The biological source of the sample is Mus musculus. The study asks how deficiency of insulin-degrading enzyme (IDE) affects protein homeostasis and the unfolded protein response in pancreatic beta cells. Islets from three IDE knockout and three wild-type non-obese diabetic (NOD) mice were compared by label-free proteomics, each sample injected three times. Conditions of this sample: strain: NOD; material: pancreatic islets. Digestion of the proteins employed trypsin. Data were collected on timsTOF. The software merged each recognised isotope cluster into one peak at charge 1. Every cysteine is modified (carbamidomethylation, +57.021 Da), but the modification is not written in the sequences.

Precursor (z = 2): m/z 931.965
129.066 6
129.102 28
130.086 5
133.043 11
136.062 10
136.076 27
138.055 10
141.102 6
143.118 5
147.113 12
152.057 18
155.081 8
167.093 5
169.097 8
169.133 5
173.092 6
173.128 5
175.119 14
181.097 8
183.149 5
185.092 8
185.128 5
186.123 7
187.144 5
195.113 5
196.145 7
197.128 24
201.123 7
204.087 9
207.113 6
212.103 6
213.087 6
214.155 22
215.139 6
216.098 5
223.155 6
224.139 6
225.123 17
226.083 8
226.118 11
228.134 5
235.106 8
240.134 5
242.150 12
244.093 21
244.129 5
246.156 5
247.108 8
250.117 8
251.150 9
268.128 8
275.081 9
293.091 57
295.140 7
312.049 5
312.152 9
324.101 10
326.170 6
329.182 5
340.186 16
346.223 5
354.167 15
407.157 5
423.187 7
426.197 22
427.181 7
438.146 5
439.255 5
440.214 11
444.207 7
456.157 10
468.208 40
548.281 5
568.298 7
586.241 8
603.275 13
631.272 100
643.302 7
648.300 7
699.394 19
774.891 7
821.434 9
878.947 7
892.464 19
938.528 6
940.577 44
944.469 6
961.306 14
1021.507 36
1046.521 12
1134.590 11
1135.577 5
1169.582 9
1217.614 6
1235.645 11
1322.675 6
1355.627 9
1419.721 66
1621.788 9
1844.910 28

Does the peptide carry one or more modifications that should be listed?
Negative.

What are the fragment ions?
y1 175.119
a2 214.155
b2-H2O 224.139
b2-NH3 225.123
b2 242.150
y2 246.156
b3-NH3 312.152
b3 329.182
b4-H2O 426.197
b4-NH3 427.181
b4 444.207
y7 821.434
y8 892.464
y9 1021.507
y10 1134.590
y11 1235.645
y12 1322.675
y13 1419.721
y15 1621.788

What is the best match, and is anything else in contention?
{"QLSDPSTIEASNFQVAR": "99%"}